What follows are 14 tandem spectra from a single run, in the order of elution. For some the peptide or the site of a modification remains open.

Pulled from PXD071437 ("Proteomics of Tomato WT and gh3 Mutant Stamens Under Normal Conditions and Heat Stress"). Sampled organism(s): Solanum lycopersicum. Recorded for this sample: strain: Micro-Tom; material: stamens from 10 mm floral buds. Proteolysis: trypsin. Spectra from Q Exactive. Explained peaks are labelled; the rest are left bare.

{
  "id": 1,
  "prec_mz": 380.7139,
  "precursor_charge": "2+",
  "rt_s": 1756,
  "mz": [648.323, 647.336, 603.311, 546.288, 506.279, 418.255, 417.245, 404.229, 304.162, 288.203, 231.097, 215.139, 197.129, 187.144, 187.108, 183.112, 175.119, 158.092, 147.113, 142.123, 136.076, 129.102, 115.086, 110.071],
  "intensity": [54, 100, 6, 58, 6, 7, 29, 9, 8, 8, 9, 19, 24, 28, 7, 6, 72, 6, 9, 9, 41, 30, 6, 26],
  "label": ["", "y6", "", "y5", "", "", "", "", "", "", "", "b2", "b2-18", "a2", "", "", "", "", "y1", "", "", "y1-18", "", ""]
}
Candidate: ITVNDAK
P(correct): 60%
Runners-up: n/a
Measured neutral mass: 759.413 Da

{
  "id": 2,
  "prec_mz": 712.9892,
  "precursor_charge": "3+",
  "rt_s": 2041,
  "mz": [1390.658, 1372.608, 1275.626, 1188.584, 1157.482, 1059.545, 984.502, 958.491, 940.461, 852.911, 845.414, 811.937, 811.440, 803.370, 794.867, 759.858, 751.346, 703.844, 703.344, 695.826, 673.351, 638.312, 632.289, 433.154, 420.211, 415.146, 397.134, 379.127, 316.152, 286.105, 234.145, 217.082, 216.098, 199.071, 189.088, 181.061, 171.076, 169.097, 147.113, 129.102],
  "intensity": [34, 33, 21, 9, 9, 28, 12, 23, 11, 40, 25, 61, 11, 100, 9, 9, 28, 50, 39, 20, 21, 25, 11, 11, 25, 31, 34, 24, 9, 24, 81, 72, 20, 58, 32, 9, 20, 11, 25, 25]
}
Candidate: no reliable match
Measured neutral mass: 2135.946 Da

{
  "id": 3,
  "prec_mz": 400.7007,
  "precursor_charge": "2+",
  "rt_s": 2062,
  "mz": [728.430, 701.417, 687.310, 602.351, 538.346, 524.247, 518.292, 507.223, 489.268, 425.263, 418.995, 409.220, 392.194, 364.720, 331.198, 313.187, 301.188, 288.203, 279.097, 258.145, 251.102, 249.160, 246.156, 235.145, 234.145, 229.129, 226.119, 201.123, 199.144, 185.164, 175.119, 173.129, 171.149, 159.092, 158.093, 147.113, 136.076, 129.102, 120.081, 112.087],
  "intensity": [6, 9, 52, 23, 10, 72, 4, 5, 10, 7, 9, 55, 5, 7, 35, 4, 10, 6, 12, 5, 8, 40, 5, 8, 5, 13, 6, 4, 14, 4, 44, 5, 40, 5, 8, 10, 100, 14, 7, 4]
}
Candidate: no reliable match
Measured neutral mass: 799.387 Da

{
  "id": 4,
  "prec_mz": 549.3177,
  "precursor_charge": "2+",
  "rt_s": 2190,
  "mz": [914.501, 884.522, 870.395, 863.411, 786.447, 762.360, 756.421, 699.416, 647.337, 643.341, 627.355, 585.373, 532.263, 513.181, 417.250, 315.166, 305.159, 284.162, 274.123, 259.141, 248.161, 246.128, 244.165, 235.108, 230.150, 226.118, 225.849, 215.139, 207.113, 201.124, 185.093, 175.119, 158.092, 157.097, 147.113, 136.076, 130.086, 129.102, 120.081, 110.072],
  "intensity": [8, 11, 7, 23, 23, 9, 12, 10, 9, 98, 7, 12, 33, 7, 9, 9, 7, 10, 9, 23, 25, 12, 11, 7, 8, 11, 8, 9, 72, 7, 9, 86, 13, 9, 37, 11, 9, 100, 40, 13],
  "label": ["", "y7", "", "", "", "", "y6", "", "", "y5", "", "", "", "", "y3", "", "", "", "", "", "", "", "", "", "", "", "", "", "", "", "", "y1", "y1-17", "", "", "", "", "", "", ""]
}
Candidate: VNKIPEEIR
P(correct): 85%
Runners-up: n/a
Error: -2.9 ppm
Measured neutral mass: 1096.621 Da

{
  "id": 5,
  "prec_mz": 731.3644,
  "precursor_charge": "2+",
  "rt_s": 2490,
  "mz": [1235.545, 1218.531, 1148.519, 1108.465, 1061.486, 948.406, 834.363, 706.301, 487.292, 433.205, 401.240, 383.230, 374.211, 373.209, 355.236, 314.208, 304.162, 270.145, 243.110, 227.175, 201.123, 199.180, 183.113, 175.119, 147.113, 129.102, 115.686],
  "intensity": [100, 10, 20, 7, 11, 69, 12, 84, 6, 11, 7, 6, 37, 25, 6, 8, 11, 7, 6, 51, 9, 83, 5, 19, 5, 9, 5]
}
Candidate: unidentified
Measured neutral mass: 1460.714 Da

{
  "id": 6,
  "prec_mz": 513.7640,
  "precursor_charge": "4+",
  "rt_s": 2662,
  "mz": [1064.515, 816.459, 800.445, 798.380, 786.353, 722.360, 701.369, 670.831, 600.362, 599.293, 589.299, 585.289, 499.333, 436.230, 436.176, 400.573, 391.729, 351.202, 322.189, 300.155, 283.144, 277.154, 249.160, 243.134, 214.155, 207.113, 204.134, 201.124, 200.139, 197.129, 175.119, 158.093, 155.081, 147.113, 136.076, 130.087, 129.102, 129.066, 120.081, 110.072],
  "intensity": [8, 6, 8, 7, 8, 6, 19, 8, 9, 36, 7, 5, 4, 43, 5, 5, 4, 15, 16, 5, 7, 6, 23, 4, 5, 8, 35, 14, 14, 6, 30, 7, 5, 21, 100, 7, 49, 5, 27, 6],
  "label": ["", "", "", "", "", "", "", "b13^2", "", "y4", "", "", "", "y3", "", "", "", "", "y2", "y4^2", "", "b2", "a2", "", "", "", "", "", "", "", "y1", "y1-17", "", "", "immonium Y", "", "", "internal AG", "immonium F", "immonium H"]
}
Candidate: YLKEDKPHGSAGGLYNFR
P(correct): 90%
Runners-up: n/a
Error: +2.2 ppm
Measured neutral mass: 2051.027 Da

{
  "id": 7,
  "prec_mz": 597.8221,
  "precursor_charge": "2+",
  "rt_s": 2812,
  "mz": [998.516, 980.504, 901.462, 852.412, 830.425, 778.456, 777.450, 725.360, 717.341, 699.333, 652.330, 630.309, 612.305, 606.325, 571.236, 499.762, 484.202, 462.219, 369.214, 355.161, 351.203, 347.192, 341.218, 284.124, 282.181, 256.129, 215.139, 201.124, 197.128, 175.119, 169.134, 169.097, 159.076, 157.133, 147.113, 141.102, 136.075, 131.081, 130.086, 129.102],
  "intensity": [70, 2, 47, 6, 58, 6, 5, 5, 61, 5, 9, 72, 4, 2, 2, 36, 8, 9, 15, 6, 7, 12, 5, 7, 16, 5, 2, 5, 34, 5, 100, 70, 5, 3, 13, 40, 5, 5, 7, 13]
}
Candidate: not identified
Measured neutral mass: 1193.630 Da

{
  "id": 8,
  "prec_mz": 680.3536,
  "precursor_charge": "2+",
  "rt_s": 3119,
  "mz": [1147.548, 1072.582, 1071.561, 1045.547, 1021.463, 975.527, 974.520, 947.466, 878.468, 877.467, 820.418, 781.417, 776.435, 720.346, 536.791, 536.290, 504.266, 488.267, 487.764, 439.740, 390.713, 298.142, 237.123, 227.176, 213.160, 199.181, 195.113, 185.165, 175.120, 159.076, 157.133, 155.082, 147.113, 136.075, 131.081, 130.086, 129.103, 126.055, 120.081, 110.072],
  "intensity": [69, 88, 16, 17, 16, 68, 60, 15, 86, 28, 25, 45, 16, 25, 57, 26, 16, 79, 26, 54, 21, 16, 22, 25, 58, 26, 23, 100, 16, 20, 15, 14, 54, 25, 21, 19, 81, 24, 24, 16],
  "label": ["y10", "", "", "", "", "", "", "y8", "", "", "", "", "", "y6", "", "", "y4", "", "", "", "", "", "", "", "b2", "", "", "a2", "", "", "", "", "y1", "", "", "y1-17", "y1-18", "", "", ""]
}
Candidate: VIAENLSEDEIK
P(correct): 90%
Runners-up: n/a
Error: -0.2 ppm
Measured neutral mass: 1358.693 Da

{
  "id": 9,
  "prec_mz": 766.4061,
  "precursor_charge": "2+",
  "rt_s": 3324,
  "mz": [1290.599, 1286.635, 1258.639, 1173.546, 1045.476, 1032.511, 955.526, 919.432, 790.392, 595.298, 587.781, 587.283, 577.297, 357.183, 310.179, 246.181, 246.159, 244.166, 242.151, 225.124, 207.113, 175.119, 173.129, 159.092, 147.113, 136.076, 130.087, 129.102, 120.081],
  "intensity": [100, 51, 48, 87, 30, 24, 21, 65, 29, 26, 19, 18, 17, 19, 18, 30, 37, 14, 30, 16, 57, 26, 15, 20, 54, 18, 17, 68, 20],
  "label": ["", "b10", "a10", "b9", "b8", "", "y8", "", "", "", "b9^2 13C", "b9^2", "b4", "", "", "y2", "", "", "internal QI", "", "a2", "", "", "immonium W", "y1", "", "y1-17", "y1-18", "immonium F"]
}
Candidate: SFWRPNQEQIVK
P(correct): 90%
Runners-up: n/a
Error: +2.2 ppm
Measured neutral mass: 1530.798 Da

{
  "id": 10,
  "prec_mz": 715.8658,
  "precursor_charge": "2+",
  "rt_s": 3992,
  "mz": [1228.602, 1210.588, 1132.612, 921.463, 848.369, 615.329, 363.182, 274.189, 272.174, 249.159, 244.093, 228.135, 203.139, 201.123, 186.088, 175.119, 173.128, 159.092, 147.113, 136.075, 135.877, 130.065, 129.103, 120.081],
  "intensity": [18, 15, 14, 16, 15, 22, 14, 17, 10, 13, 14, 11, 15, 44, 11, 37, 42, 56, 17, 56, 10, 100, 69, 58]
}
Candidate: no confident match
Measured neutral mass: 1429.717 Da

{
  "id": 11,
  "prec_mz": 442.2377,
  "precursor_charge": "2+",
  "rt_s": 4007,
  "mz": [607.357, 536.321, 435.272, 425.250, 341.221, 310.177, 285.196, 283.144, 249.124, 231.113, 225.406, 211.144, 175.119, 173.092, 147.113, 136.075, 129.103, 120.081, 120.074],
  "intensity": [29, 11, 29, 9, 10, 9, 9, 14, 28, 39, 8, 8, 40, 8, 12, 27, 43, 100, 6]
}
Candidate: unknown
Measured neutral mass: 882.461 Da

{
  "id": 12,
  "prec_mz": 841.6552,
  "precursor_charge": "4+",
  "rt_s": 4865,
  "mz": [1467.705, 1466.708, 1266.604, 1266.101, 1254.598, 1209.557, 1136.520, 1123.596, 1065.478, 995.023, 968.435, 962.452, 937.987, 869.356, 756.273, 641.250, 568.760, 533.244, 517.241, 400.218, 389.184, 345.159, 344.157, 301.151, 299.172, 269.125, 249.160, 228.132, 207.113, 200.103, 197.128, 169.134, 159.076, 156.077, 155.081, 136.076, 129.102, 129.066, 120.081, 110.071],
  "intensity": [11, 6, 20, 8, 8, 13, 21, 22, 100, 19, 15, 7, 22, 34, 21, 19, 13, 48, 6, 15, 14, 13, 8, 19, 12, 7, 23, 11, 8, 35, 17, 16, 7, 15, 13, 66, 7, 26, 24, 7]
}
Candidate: not identified
Measured neutral mass: 3362.592 Da

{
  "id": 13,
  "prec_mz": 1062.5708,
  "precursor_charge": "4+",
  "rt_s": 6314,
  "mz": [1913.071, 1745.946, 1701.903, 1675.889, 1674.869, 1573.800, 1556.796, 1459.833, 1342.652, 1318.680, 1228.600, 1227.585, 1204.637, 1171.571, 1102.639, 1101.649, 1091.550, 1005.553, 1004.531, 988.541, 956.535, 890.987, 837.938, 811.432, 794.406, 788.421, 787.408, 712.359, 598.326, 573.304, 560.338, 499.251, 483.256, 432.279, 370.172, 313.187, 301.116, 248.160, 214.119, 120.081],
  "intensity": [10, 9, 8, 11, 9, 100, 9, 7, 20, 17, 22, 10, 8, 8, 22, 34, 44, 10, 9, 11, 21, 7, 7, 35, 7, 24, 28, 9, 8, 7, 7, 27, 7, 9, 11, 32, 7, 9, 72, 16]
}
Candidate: no peptide assigned
Measured neutral mass: 4246.254 Da

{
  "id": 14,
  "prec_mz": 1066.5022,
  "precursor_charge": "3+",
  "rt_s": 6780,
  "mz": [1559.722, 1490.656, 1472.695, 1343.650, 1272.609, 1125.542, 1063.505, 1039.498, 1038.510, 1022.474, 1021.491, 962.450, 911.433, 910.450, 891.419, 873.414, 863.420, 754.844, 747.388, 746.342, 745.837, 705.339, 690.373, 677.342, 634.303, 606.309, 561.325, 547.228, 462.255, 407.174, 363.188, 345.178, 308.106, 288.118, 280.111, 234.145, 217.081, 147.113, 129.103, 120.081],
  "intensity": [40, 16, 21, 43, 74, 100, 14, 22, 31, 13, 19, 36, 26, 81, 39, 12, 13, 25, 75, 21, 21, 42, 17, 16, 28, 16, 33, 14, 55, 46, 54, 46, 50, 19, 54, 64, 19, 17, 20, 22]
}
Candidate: no confident match
Measured neutral mass: 3196.485 Da